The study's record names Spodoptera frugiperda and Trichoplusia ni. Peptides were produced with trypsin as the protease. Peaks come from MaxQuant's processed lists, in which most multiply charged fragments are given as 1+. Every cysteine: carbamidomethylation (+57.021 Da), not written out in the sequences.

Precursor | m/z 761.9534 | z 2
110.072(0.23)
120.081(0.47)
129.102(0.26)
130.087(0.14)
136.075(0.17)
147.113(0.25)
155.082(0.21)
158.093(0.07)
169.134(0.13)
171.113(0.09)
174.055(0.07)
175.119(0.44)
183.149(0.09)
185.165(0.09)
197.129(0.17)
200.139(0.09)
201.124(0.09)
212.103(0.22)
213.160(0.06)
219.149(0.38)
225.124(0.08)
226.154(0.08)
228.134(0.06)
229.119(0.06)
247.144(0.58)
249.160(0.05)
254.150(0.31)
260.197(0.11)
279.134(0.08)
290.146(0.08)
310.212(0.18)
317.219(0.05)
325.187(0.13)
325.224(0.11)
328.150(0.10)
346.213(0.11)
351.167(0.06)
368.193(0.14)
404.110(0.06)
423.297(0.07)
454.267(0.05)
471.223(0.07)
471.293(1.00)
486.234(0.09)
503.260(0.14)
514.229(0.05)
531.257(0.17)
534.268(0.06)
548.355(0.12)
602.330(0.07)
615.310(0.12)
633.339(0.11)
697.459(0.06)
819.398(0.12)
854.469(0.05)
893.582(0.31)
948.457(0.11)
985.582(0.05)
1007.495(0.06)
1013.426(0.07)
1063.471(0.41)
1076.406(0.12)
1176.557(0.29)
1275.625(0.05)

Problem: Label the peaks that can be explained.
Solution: 147.11 is y1; 260.20 is y2; 471.29 is y4; 697.46 is y6; 893.58 is y8; 197.13 is b2; 254.15 is b3; 129.10 is y1-H2O; 130.09 is y1-NH3; 454.27 is y4-NH3; 169.13 is a2; 226.15 is a3; 310.21 is int. PVL; 325.19 is int. IPN; 368.19 is int. PGVN; 423.30 is int. PVLI; 531.26 is int. PGVNY; 136.08 is imm(Y)

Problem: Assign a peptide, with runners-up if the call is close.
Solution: VPGVNYPVLIPNLK
Probability correct: 0.95

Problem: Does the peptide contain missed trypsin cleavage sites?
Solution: Missed sites: 0.